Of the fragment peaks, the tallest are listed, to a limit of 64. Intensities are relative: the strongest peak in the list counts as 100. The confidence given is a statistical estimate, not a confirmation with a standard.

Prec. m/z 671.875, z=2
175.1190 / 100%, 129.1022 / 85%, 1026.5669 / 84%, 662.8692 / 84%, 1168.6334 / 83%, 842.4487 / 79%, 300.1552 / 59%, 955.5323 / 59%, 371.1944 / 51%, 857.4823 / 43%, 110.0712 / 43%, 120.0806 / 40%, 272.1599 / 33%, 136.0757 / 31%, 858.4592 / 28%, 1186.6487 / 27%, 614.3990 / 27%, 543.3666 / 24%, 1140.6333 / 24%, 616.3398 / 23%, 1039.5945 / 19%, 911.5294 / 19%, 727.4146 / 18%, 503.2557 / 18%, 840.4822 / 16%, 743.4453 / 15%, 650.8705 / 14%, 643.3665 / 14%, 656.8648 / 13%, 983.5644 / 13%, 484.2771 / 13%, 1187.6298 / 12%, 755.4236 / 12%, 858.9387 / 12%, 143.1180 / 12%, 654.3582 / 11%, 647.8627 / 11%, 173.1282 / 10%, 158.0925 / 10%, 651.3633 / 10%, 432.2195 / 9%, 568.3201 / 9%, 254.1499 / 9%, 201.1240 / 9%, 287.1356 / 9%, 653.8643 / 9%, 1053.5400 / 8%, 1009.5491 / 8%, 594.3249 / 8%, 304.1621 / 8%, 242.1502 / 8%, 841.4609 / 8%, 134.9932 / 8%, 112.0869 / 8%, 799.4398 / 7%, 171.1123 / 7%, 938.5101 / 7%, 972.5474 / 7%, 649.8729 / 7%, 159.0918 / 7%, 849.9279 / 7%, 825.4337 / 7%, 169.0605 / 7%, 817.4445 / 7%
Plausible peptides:
- [+42.0106]-SGIALSRLAQER: 99%
Share of listed intensity explained: 61%
Cleavages seen: 8 of 11
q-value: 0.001
Organism: Homo sapiens
Order not shown by the fragments: S1-I3, S6-R7
Marked peaks: 175.12 -> y1, 304.16 -> y2, 432.22 -> y3, 503.26 -> y4, 616.34 -> y5, 972.55 -> y8, 300.16 -> b3, 371.19 -> b4, 484.28 -> b5, 727.41 -> b7, 840.48 -> b8, 911.53 -> b9, 1039.59 -> b10, 1168.63 -> b11, 158.09 -> y1-NH3, 287.14 -> y2-NH3, 755.42 -> y6-NH3, 841.46 -> y7-H2O, 842.45 -> y7-NH3, 955.53 -> y8-NH3, 1026.57 -> y9-NH3, 169.06 -> b2-H2O, 272.16 -> a3, 1140.63 -> a11, 662.87 -> p-H2O 2+, 143.12 -> internal GI-CO, 171.11 -> internal GI, 173.13 -> internal LS-CO, 201.12 -> internal LS, 242.15 -> internal GIA, 112.09 -> imm. R-NH3
Probable second peptide in the scan: RAKPDFKELTVSNNDINEAGVRVL [z=4] - 568.32 -> b5, 614.40 -> y6, 743.45 -> y7, 857.48 -> y8

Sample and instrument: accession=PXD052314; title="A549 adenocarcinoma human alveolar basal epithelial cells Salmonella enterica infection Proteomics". Organisms in this study: Escherichia coli and Homo sapiens. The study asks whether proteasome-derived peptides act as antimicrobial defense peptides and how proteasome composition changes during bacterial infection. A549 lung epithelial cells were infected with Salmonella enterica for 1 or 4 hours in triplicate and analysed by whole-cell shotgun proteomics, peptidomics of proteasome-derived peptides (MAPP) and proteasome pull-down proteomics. Experimental condition: strain: A549; material: cells. The peptides were analyzed without enzymatic digestion. The spectra come from Orbitrap Exploris 480, and fragmentation was by HCD.